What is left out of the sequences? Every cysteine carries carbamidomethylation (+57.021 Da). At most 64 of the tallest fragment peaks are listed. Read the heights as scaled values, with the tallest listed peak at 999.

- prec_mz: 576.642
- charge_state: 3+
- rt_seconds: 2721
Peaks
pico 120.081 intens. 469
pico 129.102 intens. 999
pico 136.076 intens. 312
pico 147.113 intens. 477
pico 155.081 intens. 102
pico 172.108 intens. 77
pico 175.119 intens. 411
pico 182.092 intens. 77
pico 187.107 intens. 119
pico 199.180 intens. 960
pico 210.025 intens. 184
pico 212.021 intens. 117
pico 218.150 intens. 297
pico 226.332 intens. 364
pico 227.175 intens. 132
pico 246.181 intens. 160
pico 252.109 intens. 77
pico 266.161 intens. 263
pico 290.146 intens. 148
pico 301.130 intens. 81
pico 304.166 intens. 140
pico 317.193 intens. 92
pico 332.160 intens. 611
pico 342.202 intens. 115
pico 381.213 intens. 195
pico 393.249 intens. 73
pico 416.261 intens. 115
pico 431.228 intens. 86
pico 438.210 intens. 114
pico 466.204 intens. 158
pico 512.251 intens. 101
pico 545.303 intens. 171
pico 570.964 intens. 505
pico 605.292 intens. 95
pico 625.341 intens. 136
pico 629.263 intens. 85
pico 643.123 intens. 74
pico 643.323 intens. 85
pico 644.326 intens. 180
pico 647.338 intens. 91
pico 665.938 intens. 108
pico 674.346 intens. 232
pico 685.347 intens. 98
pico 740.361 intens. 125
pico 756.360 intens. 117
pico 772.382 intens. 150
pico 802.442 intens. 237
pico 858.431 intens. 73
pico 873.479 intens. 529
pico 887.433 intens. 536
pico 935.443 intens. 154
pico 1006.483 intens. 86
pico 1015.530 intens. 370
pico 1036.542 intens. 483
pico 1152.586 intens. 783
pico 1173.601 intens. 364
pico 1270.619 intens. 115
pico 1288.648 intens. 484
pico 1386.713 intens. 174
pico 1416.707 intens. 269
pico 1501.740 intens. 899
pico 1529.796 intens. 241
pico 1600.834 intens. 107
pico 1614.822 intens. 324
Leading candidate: LIDVNHYAKEEVAAR (prob. 99%)
Mods: none; Formula: C76H122N22O24; Calculated monoisotopic mass: 1726.9002 Da; Matched intensity: 42%; Backbone bonds with an ion: 13 of 14; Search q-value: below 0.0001; Observed mass: 1726.904 Da
Fragment annotation: [(175.119, "y_1"), (317.193, "y_3"), (416.261, "y_4"), (545.303, "y_5"), (674.346, "y_6"), (802.442, "y_7"), (873.479, "y_8"), (1036.542, "y_9"), (1173.601, "y_10"), (644.326, "y_11 2+"), (1386.713, "y_12"), (1501.740, "y_13"), (1614.822, "y_14"), (227.175, "b_2"), (342.202, "b_3"), (1270.619, "y_11-NH3"), (685.347, "y_12-NH3 2+"), (199.180, "a_2"), (570.964, "precursor-NH3 3+"), (252.109, "internal NH"), (301.130, "internal HY"), (466.204, "internal DVNH"), (136.076, "imm Y")]
Looks chimeric with: QALQGEREGLEETLR [z=3] - y_5 647.338, y_11 1288.648, y_12 1416.707, y_13 1529.796, y_14 1600.834

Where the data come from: Organism of origin: Rattus norvegicus. Visual cortex homogenized in 8 M urea, reduced, alkylated, trypsin digested, C18 cleanup; nanoLC on PepMap Neo C18 with Orbitrap Exploris 480, positive mode, DDA (90 min gradient) and DIA (60 min, variable 8 m/z windows). The sample was digested using trypsin. Note that the instrument was Orbitrap Exploris 480.